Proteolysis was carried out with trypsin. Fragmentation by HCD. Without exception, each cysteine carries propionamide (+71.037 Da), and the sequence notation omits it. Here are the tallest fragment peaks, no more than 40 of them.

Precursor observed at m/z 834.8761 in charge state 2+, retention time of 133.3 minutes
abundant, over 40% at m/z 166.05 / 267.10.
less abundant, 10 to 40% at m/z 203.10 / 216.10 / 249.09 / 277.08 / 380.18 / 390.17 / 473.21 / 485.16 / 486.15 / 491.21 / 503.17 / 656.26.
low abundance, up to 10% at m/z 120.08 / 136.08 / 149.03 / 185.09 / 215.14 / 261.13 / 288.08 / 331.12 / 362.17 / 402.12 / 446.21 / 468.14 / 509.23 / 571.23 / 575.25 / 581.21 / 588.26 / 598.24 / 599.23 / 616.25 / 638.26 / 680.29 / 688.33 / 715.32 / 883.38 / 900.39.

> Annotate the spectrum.
y1+ at 166.05, y2-CH4SO+ at 203.10, internal LT at 215.14, b2+ at 216.10, y2-H2O+ at 249.09, internal IM(ox) at 261.13, y2+ at 267.10, internal M(ox)E at 277.08, internal DGD at 288.08, b3+ at 331.12, y3-H2O+ at 362.17, y3+ at 380.18, internal IM(ox)E at 390.17, internal NDGD at 402.12, internal NAIM(ox) at 446.21, b5-H2O+ at 485.16, b5-NH3+ at 486.15, y4-H2O+ at 491.21, b5+ at 503.17, y4+ at 509.23, a6+ at 588.26, b6-H2O+ at 598.24, b6-NH3+ at 599.23, b6+ at 616.25, y5-H2O+ at 638.26, y5+ at 656.26, b7+ at 715.32, b9-NH3+ at 883.38

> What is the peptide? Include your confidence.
{"TNDGDIVNAIM(ox)ELTM(ox)": "very strong"}

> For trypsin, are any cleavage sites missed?
None were missed.

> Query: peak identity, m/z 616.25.
That peak, m/z 616.25, is b6+: the first 6 residues (TNDGDI), charge 1+.

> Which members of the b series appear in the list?
b2, b3, b5, b6 and b7.

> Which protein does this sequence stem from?
NAC-A/B domain-containing protein (PANT1444_LOCUS22103, A0A7S0I6J4, Phaeocystis antarctica), residues 176 to 190.